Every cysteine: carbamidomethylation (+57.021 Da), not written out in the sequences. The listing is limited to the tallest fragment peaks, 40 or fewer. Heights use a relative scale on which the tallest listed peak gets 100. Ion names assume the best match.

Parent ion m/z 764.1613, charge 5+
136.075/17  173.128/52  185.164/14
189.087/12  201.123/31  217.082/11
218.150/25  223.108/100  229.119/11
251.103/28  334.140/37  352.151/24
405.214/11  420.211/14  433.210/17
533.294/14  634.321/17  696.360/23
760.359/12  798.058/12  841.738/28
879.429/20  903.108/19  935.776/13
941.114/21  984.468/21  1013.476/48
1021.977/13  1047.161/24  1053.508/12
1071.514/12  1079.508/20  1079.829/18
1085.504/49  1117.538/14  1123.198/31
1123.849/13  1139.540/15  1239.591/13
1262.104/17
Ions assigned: 136.075 immonium Y | 189.087 int(TS) | 201.123 y2-17 | 217.082 int(DT) | 218.150 y2 | 223.108 a2 | 229.119 int(LD) | 251.103 b2 | 334.140 b3-18 | 352.151 b3 | 420.211 y4 | 433.210 b4-18 | 533.294 y5 | 696.360 y6 | 879.429 b16-18(2+) | 941.114 y26(3+) | 1139.540 y21(2+) | 1239.591 y12
Best candidate: SYTVLDTSEDAIMLHVNHGHDNKGDTGNVYISDAK
Posterior probability: 90%
Runners-up: none
Chemical formula: C162H250N46O59S
Theoretical neutral mass: 3815.7697 Da
Intensity explained: 48%
Backbone bonds with an ion: 9 of 34
Species: Toxoplasma gondii
Neutral mass: 3815.770 Da

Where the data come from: The sample under study is from Toxoplasma gondii ME49. The sample: strain: ME49; extract: in-gel tryptic digest. The enzyme used for digestion was trypsin. What were the spectra measured on? Orbitrap Eclipse.